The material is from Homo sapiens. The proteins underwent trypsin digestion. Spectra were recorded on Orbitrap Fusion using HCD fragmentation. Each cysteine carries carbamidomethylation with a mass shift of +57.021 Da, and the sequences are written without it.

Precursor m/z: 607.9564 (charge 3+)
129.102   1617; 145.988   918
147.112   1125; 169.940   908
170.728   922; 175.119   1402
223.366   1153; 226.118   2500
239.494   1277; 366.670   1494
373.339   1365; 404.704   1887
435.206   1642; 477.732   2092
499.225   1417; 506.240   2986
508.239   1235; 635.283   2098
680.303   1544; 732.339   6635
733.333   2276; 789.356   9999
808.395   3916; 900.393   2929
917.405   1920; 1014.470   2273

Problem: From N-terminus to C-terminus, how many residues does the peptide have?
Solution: It has 16 residues.

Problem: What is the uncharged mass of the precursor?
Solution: 1820.847 Da = 3 × (m/z − 1.00728).

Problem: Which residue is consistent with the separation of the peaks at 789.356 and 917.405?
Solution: The gap is 128.049, which matches glutamine (Q), residue mass 128.059.

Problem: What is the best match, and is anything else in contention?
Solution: KPTHSQEPQGPEAMER
Reliability: very high

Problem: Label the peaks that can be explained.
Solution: 175.12: y1, 226.12: int PQ, 366.67: y6 2+, 404.70: b7 2+, 435.21: y3, 499.23: y9-NH3 2+, 506.24: y4, 635.28: y5, 680.30: int PTHSQE, 732.34: y6, 789.36: y7, 808.40: b7, 900.39: y8-NH3, 917.41: y8, 1014.47: y9

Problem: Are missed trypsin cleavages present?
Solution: Missed cleavages: none.

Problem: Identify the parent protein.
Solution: DNA-directed RNA polymerase I subunit RPA1 (POLR1A, O95602), residues 1485 to 1500.